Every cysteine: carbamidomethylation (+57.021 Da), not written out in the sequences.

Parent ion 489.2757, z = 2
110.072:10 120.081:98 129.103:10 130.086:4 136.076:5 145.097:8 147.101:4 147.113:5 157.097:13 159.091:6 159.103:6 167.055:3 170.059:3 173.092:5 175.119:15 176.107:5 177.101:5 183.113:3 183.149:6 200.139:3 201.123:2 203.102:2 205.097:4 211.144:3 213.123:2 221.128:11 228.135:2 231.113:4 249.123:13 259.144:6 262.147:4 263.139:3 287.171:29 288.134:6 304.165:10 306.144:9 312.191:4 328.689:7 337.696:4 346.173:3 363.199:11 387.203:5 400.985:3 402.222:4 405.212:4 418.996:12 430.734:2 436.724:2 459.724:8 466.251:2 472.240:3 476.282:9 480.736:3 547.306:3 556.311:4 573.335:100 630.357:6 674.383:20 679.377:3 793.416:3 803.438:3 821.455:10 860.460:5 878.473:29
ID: VGFTPLTSR, very high, 99%
Modifications: none; Monoisotopic mass: 976.5342 Da; Precursor error: +2.7 ppm; Explained intensity: 77%; Bond coverage: 8 of 8; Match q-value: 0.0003; Source protein: Tubulin beta-1/beta-2 chain (TUBB1, P04690); Observed mass: 976.537 Da; Order not shown by the fragments: none
Peak assignments: 573.34 (y5); 120.08 (immonium F); 287.17 (y5^2); 878.47 (y8); 674.38 (y6); 175.12 (y1); 157.10 (b2); 249.12 (int FT); 221.13 (int FT-CO); 363.20 (y3); 129.10 (a2); 304.17 (b3); 821.46 (y7); 476.28 (y4); 306.14 (int GFT); 328.69 (y6-H2O^2); 288.13 (int GFT-H2O); 183.15 (int PL-CO); 860.46 (y8-H2O); 387.20 (b4-H2O); 177.10 (int GF-CO); 556.31 (y5-NH3); 231.11 (int FT-H2O); 205.10 (int GF); 402.22 (y7-H2O^2); 312.19 (int TPL); 262.15 (y2); 337.70 (y6^2); 405.21 (b4); 346.17 (y3-NH3); 211.14 (int PL); 430.73 (y8-H2O^2)

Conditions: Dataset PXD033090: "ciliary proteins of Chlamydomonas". The specimen is from Chlamydomonas reinhardtii. Cleaved with trypsin. These are HCD spectra acquired on Q Exactive HF.